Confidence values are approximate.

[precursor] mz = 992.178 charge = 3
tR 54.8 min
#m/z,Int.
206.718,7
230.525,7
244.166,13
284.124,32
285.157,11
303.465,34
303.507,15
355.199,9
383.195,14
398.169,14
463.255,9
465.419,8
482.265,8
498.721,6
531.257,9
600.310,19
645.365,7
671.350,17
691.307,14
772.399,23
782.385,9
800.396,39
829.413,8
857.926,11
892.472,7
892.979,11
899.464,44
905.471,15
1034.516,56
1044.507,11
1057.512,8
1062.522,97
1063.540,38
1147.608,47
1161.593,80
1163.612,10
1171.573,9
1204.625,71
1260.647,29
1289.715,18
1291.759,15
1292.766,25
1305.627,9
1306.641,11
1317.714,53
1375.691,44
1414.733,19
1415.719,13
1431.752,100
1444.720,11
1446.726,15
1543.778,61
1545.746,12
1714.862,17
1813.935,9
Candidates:
  LIRETYEEIGLNPADVVYVEAHGTGTK: almost certain, 99%
Chemical formula: C132H208N34O44 | Calculated monoisotopic mass: 2973.5084 Da | Explained intensity: 76% | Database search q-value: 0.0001 | Measured neutral mass: 2973.512 Da | Order taken from the database: L1-E7, G23-T26
Assigned peaks:
463.255 y5+
600.310 y6+
671.350 y7+
800.396 y8+
899.464 y9+
1062.522 y10+
1161.593 y11+
1260.647 y12+
1375.691 y13+
1446.726 y14+
1543.778 y15+
772.399 y15++
829.413 y16++
905.471 b7+
1034.516 b8+
1147.608 b9+
1204.625 b10+
1317.714 b11+
1431.752 b12+
1714.862 b15+
857.926 b15++
1813.935 b16+
1414.733 b26++
782.385 y8-H2O+
1044.507 y10-H2O+
1289.715 a11+
284.124 internal-PAD
285.157 internal-GLN
383.195 internal-PADV
398.169 internal-NPAD
482.265 internal-PADVV

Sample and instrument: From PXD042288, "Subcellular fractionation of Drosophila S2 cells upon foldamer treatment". Taxonomy: Drosophila melanogaster. Experimental condition: material: cultured cells; medium: Schneider's Drosophila medium; time: 48 h. The peptides come from proteins digested with trypsin. Mass spectrometer: Q Exactive HF. Fragmentation method: HCD.